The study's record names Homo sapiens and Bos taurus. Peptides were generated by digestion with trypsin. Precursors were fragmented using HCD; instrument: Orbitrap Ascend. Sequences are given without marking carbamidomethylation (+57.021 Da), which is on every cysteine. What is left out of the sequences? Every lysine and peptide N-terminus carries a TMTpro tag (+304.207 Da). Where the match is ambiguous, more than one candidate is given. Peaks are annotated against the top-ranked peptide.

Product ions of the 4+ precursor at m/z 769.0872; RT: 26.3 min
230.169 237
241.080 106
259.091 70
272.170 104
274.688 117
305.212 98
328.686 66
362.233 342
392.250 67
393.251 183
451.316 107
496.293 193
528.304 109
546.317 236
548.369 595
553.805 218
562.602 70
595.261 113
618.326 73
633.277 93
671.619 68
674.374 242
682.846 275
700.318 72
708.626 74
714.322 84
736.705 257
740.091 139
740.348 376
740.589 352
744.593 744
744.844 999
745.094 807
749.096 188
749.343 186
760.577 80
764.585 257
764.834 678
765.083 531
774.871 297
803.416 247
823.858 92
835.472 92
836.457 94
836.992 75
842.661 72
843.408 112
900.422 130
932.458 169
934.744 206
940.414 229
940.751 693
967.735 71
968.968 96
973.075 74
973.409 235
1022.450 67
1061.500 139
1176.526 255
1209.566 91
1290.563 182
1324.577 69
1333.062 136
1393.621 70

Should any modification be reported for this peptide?
Yes, the peptide bears phosphorylation on S11.

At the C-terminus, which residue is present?
K (lysine).

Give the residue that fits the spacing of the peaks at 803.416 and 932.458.
It works out to 129.042, which fits glutamate (E) (residue mass 129.043).

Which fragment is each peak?
int(EE-H2O) = 241.080, int(EE) = 259.091, y2^2 = 274.688, cleaved tag = 305.212, b1 = 362.233, y1 = 451.316, y6^2 = 496.293, b3-H2O = 528.304, b3 = 546.317, y2 = 548.369, y7^2 = 553.805, y12^3 = 595.261, y8^2 = 618.326, y13^3 = 633.277, y14^3 = 671.619, b4 = 674.374, y9^2 = 682.846, b10^2 = 714.322, precursor-H3PO4^4 = 744.593, precursor-H3PO4^4 13C = 744.844, precursor-H3PO4^4 13C2 = 745.094, precursor-H2O^4 = 764.585, precursor-NH3^4 = 764.834, precursor-NH3^4 13C = 765.083, y11-H3PO4^2 = 774.871, b5 = 803.416, y11^2 = 823.858, y5 = 835.472, b19^3 = 842.661, y12-H3PO4^2 = 843.408, y13-H3PO4^2 = 900.422, b6 = 932.458, y15-H3PO4^2 = 1022.450, b7 = 1061.500, b8 = 1176.526, b9 = 1290.563

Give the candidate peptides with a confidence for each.
GPSQEEEDNHS[Phospho]DEEDRASEPK
Probability correct: 99%

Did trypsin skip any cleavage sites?
Cleavage did not occur after R16; the total is 1.

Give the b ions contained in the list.
b1, b3, b4, b5, b6, b7, b8, b9, b10 and b19.

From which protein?
Zinc finger CCCH domain-containing protein 18 (ZC3H18, Q86VM9, Homo sapiens), residues 57 to 77.